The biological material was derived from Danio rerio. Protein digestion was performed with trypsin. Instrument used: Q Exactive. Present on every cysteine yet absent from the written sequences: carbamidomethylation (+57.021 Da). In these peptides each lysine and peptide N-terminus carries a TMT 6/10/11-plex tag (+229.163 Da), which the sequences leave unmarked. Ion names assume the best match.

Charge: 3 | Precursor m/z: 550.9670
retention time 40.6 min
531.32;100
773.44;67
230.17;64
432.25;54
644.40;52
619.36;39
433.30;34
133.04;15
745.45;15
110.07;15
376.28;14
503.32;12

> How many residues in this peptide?
11 residues long.

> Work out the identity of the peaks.
376.28 [y1], 433.30 [y2], 619.36 [y4], 432.25 [b2], 531.32 [b3], 644.40 [b4], 773.44 [b5], 503.32 [a3], 745.45 [a5], 133.04 [imm(C(cam))], 230.17 [whole tag]

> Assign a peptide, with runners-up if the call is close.
  AMVLEVCGEGK - 0.99

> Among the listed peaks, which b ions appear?
b2, b3, b4 and b5.

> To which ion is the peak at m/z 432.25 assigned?
m/z 432.25 is due to b2, that is, the first 2 residues (AM), charge 1+.